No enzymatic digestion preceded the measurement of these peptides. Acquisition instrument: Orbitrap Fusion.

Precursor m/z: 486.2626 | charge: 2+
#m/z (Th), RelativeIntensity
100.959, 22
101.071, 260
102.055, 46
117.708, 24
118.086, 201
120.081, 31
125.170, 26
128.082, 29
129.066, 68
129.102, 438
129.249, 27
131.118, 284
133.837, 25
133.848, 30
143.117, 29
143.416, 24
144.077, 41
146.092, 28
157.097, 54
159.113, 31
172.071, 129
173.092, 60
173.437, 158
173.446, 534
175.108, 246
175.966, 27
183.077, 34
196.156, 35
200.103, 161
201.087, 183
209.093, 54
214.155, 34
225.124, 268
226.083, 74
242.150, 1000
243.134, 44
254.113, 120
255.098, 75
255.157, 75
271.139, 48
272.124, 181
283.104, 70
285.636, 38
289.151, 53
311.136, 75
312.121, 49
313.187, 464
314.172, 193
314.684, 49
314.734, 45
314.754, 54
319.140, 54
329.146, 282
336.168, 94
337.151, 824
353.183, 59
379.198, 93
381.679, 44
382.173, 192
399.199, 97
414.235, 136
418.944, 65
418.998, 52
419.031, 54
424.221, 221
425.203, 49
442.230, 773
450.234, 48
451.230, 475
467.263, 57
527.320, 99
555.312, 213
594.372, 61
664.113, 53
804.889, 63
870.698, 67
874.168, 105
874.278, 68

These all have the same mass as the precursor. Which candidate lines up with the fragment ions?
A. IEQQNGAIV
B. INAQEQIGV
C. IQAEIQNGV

Candidate C. The b and y ion matches total 2 for A, 2 for B and 7 for C.

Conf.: 99%
Peak assignments: Imm-Q (101.071) | Imm-E (102.055) | y1 (118.086) | y2-18 (157.097) | y2 (175.108) | a2 (214.155) | b2-17 (225.124) | b2 (242.150) | y3-18 (271.139) | y3-17 (272.124) | y3 (289.151) | QAE-18 internal (311.136) | b3 (313.187) | AEI internal (314.172) | QAE internal (329.146) | y4-18 (399.199) | a4 (414.235) | b4-18 (424.221) | b4-17 (425.203) | b4 (442.230) | a5 (527.320) | b5 (555.312)